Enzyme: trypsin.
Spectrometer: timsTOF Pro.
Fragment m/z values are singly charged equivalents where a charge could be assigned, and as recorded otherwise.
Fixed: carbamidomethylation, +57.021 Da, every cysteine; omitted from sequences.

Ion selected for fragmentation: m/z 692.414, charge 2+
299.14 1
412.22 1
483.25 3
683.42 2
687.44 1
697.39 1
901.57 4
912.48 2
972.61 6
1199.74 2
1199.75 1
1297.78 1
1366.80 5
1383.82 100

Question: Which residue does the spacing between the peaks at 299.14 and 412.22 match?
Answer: The match is leucine or isoleucine (L/I): gap 113.08, residue mass 113.08.

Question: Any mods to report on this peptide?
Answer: Affirmative: hydroxyisobutyrylation on K6.

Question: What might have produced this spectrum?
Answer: PSNLAK(hib)NTILVK
Probability correct: 90%

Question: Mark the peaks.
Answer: b3 (299.14); b4 (412.22); b5 (483.25); precursor-H2O 2+ (683.42); y6 (687.44); b6 (697.39); y7 (901.57); b8 (912.48); y8 (972.61); y10 (1199.74); precursor (1383.82)

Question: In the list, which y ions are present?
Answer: y6, y7, y8 and y10.